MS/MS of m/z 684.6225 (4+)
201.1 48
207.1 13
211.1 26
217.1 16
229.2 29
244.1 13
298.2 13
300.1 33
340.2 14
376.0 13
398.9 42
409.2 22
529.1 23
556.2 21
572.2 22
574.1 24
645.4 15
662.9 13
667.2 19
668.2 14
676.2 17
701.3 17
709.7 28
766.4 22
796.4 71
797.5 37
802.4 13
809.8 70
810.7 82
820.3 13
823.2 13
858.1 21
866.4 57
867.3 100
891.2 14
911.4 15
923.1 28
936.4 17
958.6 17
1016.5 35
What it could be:
- EVESFLDAILSIQEHIDPSLVRPK (confidence 99%)
Mods: none
Chemical formula: C123H199N31O39
Theoretical neutral mass: 2734.4541 Da
Neutral mass: 2734.461 Da
Order not shown by the fragments: E1-V2, E3-L6, I12-I16, P18-R22, P23-K24
Matched peaks:
201.1 48 a2
207.1 13 unknown
211.1 26 b2-H2O
217.1 16 unknown
229.2 29 b2
244.1 13 y2
298.2 13 unknown
300.1 33 unknown
340.2 14 b3-H2O
376.0 13 unknown
398.9 42 y7++
409.2 22 unknown
529.1 23 unknown
556.2 21 unknown
572.2 22 unknown
574.1 24 unknown
645.4 15 unknown
662.9 13 unknown
667.2 19 unknown
668.2 14 unknown
676.2 17 unknown
701.3 17 unknown
709.7 28 unknown
766.4 22 y13++
796.4 71 y7
797.5 37 y7 M+1
802.4 13 b7-H2O
809.8 70 y14++
810.7 82 unknown
820.3 13 b7
823.2 13 unknown
858.1 21 unknown
866.4 57 y15++
867.3 100 unknown
891.2 14 b8
911.4 15 y8
923.1 28 y16++
936.4 17 unknown
958.6 17 y17++
1016.5 35 y18++

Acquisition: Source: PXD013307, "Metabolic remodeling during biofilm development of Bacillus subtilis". The sample material stems from Bacillus subtilis subsp. subtilis NCIB 3610 = ATCC 6051 = DSM 10. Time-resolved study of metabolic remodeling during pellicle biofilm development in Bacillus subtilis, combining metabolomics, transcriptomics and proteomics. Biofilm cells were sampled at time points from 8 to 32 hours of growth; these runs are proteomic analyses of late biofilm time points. Sample conditions: strain: NCIB 3610; material: pellicle biofilm cells; time: 28 h. Digestion of the proteins employed trypsin. Acquired with HCD fragmentation. Low-resolution MS/MS; allow 0.5 m/z on fragment masses.